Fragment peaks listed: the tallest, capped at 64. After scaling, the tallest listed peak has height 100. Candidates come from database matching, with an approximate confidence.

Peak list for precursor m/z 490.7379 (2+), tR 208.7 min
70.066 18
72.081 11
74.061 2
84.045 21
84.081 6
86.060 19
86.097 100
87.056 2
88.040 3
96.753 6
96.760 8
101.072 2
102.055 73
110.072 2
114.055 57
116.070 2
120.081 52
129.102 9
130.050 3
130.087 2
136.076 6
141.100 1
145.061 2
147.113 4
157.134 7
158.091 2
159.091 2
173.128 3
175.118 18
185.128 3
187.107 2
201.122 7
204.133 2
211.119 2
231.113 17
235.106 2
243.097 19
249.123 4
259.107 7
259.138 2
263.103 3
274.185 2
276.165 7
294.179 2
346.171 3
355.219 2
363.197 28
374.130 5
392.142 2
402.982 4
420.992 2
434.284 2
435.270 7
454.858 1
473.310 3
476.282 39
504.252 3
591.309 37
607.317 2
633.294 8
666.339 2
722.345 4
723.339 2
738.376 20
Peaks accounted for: Imm-T = 74.061, Imm-E-H2O = 84.045, a1 = 86.060, Imm-L/I = 86.097, Imm-D = 88.040, Imm-E = 102.055, b1 = 114.055, Imm-F = 120.081, y1-NH3 = 158.091, internal LS-CO = 173.128, y1 = 175.118, internal LS = 201.122, internal FD-CO = 235.106, b2 = 243.097, y2-NH3 = 259.138, internal FD = 263.103, y2 = 276.165, y3-NH3 = 346.171, y3 = 363.197, internal EFD = 392.142, y4 = 476.282, y5 = 591.309, y6 = 738.376
First choice: [+42.0106]-AEFDLSTR, very strong, 99%
Modified residues: acetylation on the N-terminus; Chemical formula: C42H65N11O16; Calculated monoisotopic mass: 979.4611 Da; Precursor mass error: +0.2 ppm; Intensity explained: 75%; Backbone bonds with an ion: 7 of 7; Order not shown by the fragments: none

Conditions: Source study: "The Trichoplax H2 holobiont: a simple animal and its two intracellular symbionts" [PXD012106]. Sample: Trichoplax sp. H2. Conditions of this sample: material: whole animals. The digestion used trypsin. How were the spectra acquired? On Q Exactive, using HCD.